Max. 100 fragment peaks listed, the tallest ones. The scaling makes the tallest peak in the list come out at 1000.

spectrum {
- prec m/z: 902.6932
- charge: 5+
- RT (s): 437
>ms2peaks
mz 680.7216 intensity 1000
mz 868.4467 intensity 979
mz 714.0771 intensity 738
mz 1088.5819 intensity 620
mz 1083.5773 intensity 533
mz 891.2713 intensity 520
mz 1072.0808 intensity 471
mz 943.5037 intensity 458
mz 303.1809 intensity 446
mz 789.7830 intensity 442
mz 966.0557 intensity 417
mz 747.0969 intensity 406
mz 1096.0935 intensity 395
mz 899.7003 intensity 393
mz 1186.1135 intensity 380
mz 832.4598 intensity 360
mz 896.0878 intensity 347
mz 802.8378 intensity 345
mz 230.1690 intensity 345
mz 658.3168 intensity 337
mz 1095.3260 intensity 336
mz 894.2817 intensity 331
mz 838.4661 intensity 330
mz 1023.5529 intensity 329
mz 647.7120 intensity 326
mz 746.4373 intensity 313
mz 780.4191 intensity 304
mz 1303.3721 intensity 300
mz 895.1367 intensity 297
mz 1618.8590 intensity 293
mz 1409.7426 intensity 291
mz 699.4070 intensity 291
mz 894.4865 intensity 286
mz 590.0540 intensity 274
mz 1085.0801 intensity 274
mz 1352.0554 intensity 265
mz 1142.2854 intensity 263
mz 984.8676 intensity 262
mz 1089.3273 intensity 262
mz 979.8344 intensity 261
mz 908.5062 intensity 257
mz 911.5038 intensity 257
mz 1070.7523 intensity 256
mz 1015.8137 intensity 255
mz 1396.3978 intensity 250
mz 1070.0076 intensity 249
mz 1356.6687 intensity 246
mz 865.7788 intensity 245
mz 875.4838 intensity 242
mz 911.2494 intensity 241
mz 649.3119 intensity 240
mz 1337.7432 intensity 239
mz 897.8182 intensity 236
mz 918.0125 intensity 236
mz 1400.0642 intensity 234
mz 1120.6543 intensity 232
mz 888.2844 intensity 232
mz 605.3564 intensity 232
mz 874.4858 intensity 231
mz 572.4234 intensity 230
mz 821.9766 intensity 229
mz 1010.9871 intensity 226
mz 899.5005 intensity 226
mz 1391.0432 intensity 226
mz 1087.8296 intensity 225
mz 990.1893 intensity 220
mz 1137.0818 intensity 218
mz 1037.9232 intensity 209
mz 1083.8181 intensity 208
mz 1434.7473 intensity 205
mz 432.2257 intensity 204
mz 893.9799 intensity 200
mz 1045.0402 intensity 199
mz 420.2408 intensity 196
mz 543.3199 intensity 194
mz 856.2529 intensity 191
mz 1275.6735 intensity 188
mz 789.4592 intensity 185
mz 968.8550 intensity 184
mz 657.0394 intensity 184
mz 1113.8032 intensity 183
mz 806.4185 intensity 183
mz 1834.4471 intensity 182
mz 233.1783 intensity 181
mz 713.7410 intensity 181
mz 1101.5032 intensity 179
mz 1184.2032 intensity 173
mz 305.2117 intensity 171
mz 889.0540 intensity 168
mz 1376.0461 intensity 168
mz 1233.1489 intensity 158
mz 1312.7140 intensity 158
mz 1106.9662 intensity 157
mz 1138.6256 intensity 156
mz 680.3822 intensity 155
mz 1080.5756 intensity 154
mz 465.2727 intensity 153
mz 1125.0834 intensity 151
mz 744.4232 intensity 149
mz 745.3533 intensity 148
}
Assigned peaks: 303.1809 y_2, 432.2257 y_3, 658.3168 y_5, 868.4467 y_7, 893.9799 y_12(2+), 943.5037 y_13(2+), 1072.0808 y_15(2+), 1186.1135 y_17(2+), 420.2408 b_1, 649.3119 b_4, 821.9766 b_7(2+), 657.0394 b_10(3+), 680.7216 b_11(3+), 713.7410 b_12(3+), 789.7830 b_14(3+), 1312.7140 b_16(2+), 875.4838 b_16(3+), 908.5062 b_17(3+), 605.3564 int GDK(tmtpro), 806.4185 int DK(tmtpro)EE, 305.2117 cleaved tag, 894.4865 y_12(2+) iso1
Leading candidate: (tmtpro)-DGGDK(tmtpro)K(tmtpro)EPTQAVVEEQVLDK(tmtpro)EEPLPEEQR [fairly high, 90%]
Molecular formula: C171[13C]28H326N42[15N]8O66 | Calculated mass: 4508.4392 Da | Explained intensity: 27% | Bond coverage: 13 of 28 | Precursor neutral mass: 4508.430 Da

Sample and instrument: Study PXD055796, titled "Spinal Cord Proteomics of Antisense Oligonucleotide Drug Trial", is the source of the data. The sample under study is from Homo sapiens. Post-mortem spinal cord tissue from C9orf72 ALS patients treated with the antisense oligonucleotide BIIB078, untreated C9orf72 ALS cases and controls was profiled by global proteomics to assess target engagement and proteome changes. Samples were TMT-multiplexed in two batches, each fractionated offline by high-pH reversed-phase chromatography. The enzyme used for digestion was trypsin. Precursors were fragmented using HCD; instrument: Orbitrap Astral.